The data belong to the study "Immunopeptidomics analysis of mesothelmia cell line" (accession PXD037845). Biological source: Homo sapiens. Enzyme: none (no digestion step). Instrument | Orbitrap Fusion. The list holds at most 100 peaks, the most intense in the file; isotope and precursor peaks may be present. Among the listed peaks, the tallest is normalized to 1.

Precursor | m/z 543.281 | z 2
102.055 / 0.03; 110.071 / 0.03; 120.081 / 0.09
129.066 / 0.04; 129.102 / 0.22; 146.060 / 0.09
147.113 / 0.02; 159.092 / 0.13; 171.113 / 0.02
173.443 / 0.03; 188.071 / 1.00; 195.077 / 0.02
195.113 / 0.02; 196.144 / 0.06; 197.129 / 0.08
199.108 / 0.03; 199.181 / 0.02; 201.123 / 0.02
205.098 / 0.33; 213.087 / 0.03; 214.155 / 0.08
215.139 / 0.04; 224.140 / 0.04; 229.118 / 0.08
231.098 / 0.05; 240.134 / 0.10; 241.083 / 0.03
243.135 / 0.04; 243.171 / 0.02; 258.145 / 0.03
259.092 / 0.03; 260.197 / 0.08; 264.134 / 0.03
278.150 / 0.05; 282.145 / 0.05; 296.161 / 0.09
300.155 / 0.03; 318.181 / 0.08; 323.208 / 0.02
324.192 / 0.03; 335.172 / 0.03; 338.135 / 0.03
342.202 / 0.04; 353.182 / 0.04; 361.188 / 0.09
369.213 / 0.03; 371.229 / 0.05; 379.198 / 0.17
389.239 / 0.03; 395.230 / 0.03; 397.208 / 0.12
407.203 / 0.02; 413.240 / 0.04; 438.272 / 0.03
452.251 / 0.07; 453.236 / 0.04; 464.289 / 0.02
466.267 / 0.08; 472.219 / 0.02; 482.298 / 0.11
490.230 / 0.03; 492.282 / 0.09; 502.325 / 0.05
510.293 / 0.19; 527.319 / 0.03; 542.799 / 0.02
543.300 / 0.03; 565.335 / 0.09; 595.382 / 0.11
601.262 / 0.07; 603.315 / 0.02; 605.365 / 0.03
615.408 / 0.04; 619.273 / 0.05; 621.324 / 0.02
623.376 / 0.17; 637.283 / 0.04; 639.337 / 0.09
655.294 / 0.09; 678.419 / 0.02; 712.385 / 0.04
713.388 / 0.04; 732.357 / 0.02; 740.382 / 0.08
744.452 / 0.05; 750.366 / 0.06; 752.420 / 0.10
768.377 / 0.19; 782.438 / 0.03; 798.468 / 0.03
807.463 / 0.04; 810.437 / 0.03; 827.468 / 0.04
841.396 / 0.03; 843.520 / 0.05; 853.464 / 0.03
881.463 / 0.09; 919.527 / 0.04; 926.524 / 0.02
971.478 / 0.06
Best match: EEPPTTLLW, strong, 95%
Mods: none; Formula: C51H76N10O16; Matched intensity: 20%; Backbone bonds with an ion: 4 of 8; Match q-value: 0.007; Taxon: Homo sapiens; Stretches of unproven order: P3-T6
Peak annotations:
102.055 a1
159.092 imm W
205.098 y1
231.098 a2
241.083 b2-H2O
259.092 b2
318.181 y2
338.135 b3-H2O
637.283 b6-H2O
655.294 b6
740.382 a7
750.366 b7-H2O
768.377 b7
827.468 y7
853.464 a8
881.463 b8